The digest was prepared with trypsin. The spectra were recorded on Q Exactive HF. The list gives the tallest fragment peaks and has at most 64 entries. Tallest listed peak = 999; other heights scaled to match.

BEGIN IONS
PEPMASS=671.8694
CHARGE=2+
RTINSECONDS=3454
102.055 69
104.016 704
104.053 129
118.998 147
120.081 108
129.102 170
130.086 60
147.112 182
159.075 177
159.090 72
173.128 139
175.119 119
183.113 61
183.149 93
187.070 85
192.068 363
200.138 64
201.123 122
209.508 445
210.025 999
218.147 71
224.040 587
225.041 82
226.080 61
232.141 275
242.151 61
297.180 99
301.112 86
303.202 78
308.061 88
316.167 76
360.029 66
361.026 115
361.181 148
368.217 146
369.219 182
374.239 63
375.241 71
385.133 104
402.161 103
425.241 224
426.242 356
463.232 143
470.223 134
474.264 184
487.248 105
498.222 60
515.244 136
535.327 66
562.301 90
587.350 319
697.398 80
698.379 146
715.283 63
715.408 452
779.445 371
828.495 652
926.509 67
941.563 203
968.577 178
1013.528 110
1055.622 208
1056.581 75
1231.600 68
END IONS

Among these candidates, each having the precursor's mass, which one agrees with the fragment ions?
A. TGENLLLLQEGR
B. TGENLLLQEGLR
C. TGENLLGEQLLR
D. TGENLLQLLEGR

Best fit: D

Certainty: 99%
Peak labels: 102.055 [immonium E] | 159.075 [b2] | 175.119 [y1] | 232.141 [y2] | 301.112 [int(GEN)] | 361.181 [y3] | 385.133 [b4-NH3] | 402.161 [b4] | 474.264 [y4] | 487.248 [a5] | 498.222 [b5-NH3] | 515.244 [b5] | 587.350 [y5] | 697.398 [y6-H2O] | 698.379 [y6-NH3] | 715.408 [y6] | 828.495 [y7] | 941.563 [y8] | 1055.622 [y9]